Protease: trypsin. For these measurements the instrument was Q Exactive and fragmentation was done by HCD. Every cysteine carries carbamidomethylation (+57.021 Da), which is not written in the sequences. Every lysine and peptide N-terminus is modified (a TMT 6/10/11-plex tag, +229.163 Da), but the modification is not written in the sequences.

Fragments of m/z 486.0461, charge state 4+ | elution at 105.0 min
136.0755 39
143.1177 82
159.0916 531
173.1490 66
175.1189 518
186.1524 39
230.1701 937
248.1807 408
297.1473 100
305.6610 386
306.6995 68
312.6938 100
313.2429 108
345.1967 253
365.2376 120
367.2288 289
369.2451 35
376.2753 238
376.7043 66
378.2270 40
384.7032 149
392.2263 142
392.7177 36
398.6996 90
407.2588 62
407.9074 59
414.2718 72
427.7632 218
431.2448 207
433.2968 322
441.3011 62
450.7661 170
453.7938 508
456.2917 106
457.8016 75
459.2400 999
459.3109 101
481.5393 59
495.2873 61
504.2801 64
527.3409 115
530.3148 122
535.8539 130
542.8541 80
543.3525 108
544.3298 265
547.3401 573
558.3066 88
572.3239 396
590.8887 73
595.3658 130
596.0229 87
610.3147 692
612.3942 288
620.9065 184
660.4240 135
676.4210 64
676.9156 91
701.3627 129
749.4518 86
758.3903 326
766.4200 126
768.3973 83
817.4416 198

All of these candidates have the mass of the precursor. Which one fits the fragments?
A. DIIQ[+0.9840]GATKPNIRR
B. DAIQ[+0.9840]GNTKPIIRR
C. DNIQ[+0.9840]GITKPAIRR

C fits best. Tally of matched b and y ions: 3 for A, 3 for B and 11 for C.

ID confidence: 0.99
Peak identities: 175.1189 = y1, 230.1701 = tag ion, 306.6995 = y5 2+, 345.1967 = b1, 414.2718 = y9 3+, 431.2448 = a2, 459.2400 = b2, 481.5393 = precursor-H2O 4+, 527.3409 = y7-NH3 2+, 535.8539 = y7 2+, 544.3298 = a3, 572.3239 = b3, 595.3658 = y5-NH3, 612.3942 = y5, 620.9065 = y9 2+, 676.4210 = y10-H2O 2+, 676.9156 = y10-NH3 2+, 701.3627 = b4, 758.3903 = b5